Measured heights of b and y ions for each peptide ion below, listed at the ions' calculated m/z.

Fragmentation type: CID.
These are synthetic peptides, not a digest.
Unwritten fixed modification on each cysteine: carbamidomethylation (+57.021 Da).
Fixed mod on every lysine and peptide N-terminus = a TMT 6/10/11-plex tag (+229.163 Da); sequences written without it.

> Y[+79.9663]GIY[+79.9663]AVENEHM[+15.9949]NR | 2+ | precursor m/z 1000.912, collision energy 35
289.162	4	y2
436.197	15	y3
473.200	46	b1
530.221	21	b2
558.249	3	y9(2+)
573.256	38	y4
643.305	40	b3
679.763	2	y10(2+)
702.299	20	y5
736.305	4	y11(2+)
764.816	8	y12(2+)
783.317	6	b10(2+)
816.342	62	y6
856.835	8	b11(2+)
886.335	48	b4
913.857	33	b12(2+)
945.384	95	y7
957.372	100	b5
1044.453	17	y8
1056.441	61	b6
1115.490	19	y9
1185.483	58	b7
1299.526	22	b8
1358.520	12	y10
1428.569	46	b9
1471.604	7	y11
1528.625	11	y12
1565.628	14	b10
1712.663	8	b11
1826.706	8	b12

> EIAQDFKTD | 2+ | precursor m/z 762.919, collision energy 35
359.213	38	b1
472.297	28	b2
527.274	1	y7(2+)
543.334	21	b3
583.816	1	y8(2+)
592.350	10	y3
645.877	60	b7(2+)
671.393	17	b4
696.400	35	b8(2+)
739.419	100	y4
786.419	94	b5
854.446	21	y5
933.488	11	b6
982.504	14	y6
1053.541	39	y7
1166.625	27	y8

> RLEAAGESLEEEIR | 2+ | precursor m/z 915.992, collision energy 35
288.203	34	y2
386.271	17	b1
417.246	17	y3
438.227	1	y7(2+)
478.772	3	b7(2+)
499.355	6	b2
502.748	3	y8(2+)
522.288	4	b8(2+)
546.288	45	y4
578.830	5	b9(2+)
602.296	1	y11(2+)
628.398	35	b3
643.351	8	b10(2+)
666.818	1	y12(2+)
675.331	5	y5
699.435	8	b4
707.872	12	b11(2+)
723.360	1	y13(2+)
770.472	11	b5
772.394	53	b12(2+)
788.415	9	y6
827.494	19	b6
828.936	38	b13(2+)
875.447	65	y7
956.536	44	b7
1004.490	30	y8
1043.568	5	b8
1061.511	12	y9
1132.548	11	y10
1156.652	10	b9
1203.585	58	y11
1285.695	53	b10
1332.628	12	y12
1414.738	32	b11
1445.712	37	y13
1543.780	100	b12
1656.864	35	b13

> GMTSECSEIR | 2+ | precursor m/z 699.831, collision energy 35
287.192	9	b1
288.203	52	y2
417.246	2	y3
418.232	12	b2
491.219	4	y8(2+)
504.278	4	y4
519.280	12	b3
606.312	10	b4
664.308	35	y5
735.354	39	b5
793.351	5	y6
880.383	13	y7
895.385	18	b6
981.431	18	y8
982.417	21	b7
1111.460	100	b8
1112.471	52	y9
1224.544	19	b9

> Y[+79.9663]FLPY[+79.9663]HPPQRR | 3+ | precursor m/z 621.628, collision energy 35
175.119	2	y1
230.143	4	y3(2+)
278.669	8	y4(2+)
327.196	100	y5(2+)
331.220	3	y2
395.725	27	y6(2+)
459.279	2	y3
473.200	6	b1
517.240	6	y7(2+)
556.331	27	y4
565.766	54	y8(2+)
605.750	37	b6(2+)
653.384	25	y5
654.277	16	b7(2+)
695.843	1	y10(2+)
702.803	2	b8(2+)
733.352	36	b3
766.833	8	b9(2+)
790.443	2	y6
830.405	2	b4
844.883	26	b10(2+)
1073.435	15	b5
1130.526	8	y8
1210.494	23	b6

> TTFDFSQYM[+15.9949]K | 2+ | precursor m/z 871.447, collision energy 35
331.218	4	b1
376.276	12	y1
432.266	7	b2
523.311	5	y2
579.334	7	b3
686.374	13	y3
694.361	100	b4
814.433	8	y4
841.429	38	b5
901.465	10	y5
928.461	8	b6
1048.533	49	y6
1056.520	11	b7
1163.560	9	y7
1219.583	8	b8
1310.629	6	y8
1366.619	6	b9
1411.677	4	y9

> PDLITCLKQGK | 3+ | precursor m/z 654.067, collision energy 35
376.276	7	y1
433.297	10	y2
442.250	52	b2
459.810	7	y4(2+)
516.352	6	y5(2+)
555.334	10	b3
561.356	12	y3
596.368	9	y6(2+)
646.892	13	y7(2+)
668.418	7	b4
700.423	14	b8(2+)
703.434	13	y8(2+)
759.976	100	y9(2+)
764.452	15	b9(2+)
769.466	2	b5
792.963	3	b10(2+)
817.489	5	y10(2+)
918.614	5	y4
929.496	2	b6
1042.580	2	b7
1191.728	2	y6
1292.776	3	y7

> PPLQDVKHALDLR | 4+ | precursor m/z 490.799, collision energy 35
175.119	1	y1
288.203	26	y2
362.709	1	y6(2+)
394.250	5	y8(3+)
458.615	10	b8(3+)
475.279	2	y10(3+)
482.294	7	b9(3+)
516.314	2	y4
519.989	2	b10(3+)
537.360	3	b3
541.338	3	y7(2+)
558.331	100	b11(3+)
587.351	3	y5
590.872	1	y8(2+)
596.026	1	b12(3+)
618.889	10	b7(2+)
648.385	4	y9(2+)
712.415	1	y10(2+)
724.410	1	y6
780.445	4	b5

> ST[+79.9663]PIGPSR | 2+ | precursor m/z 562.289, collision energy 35
175.119	2	y1
313.685	1	y6(2+)
317.202	1	b1
359.204	4	y3
404.192	1	y7(2+)
416.225	12	y4
498.216	41	b2
529.309	32	y5
626.362	100	y6
708.353	8	b4
765.375	4	b5
949.459	1	b7